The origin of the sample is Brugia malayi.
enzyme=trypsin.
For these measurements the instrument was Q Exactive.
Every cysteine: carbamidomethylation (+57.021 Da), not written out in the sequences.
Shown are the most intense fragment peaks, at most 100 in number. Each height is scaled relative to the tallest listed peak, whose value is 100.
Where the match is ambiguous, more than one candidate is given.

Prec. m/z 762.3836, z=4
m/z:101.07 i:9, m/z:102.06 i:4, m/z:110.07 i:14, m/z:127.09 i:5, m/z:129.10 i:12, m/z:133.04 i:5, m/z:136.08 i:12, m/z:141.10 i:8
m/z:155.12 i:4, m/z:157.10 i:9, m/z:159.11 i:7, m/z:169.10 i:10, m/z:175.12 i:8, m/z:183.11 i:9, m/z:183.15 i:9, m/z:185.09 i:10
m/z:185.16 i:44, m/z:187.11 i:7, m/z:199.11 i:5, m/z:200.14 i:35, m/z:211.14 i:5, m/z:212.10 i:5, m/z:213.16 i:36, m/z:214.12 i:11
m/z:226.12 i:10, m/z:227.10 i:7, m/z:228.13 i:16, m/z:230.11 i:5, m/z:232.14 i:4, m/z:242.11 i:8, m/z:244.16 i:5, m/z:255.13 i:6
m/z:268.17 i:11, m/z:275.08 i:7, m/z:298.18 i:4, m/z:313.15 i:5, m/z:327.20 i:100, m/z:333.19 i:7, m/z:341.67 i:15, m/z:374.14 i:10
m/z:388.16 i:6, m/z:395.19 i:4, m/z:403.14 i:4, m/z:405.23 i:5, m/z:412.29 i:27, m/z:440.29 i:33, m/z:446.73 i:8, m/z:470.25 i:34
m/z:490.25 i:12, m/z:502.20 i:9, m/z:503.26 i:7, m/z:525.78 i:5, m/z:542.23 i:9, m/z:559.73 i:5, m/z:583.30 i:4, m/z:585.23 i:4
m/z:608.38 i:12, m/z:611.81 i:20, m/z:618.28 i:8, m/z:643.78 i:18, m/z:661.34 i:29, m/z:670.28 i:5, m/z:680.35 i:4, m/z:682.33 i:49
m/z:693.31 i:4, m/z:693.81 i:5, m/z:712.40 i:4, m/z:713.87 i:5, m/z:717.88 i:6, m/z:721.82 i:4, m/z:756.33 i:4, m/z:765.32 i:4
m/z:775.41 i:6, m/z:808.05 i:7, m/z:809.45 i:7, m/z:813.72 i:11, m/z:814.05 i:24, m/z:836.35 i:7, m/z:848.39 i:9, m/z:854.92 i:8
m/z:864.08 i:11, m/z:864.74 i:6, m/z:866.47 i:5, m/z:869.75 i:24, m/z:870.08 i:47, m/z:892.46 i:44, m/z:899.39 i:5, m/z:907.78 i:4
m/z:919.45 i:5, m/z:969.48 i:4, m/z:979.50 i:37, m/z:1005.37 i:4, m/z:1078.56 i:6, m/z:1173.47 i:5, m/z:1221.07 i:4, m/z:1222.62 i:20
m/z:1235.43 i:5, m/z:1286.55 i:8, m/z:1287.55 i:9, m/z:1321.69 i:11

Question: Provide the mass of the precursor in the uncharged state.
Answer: Take the m/z, subtract 1.00728, multiply what remains by 4, and you get 3045.505 Da.

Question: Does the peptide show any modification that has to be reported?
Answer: Yes, the peptide has oxidation on M9.

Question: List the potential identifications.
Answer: IVNIPAPEM(+15.99)QTQCNIVGSVSPIPDHTGR
How sure: 0.99
Other contenders: none

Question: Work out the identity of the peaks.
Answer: 327.20 is b3, 682.33 is y6, 870.08 is y24 3+ 13C, 892.46 is y8, 185.16 is a2, 979.50 is y9, 213.16 is b2, 200.14 is int NI-CO, 470.25 is y4, 440.29 is b4, 661.34 is y13 2+, 412.29 is a4, 869.75 is y24 3+, 814.05 is y22 3+ 13C, 611.81 is y12 2+, 1222.62 is y12, 228.13 is int NI, 341.67 is y6 2+, 110.07 is Imm-H, 608.38 is b6, 129.10 is int VG-CO, 490.25 is y9 2+, 214.12 is int VN, 813.72 is y22 3+, 1321.69 is y13, 374.14 is int PEM(+15.99), 185.09 is int SP, 169.10 is int PA, 157.10 is int VG, 183.15 is int IP-CO, 502.20 is int PEM(+15.99)Q, 542.23 is int PAPEM(+15.99), 101.07 is Imm-Q, 854.92 is y16 2+, 446.73 is y8 2+, 175.12 is y1, 141.10 is int PA-CO, 227.10 is int PE, 187.11 is int SV, 275.08 is int CN, 159.11 is int SV-CO, 333.19 is y3, 388.16 is int CNI, 717.88 is y14 2+, 1078.56 is y10, 211.14 is int IP, 199.11 is int PE-CO, 212.10 is int QT-H2O, 230.11 is int QT, 133.04 is Imm-C(cam), 395.19 is int PAPE, 102.06 is Imm-E, 969.48 is y18 2+, 583.30 is y11 2+, 403.14 is int QCN, 232.14 is y2, 298.18 is int SPI
Probable second peptide in the scan: ATLLQSEKEEMSVAM(+15.99)DQAER/3 at m/z 761.36, with 503.26 is y4, 618.28 is y5, 765.32 is y6, 836.35 is y7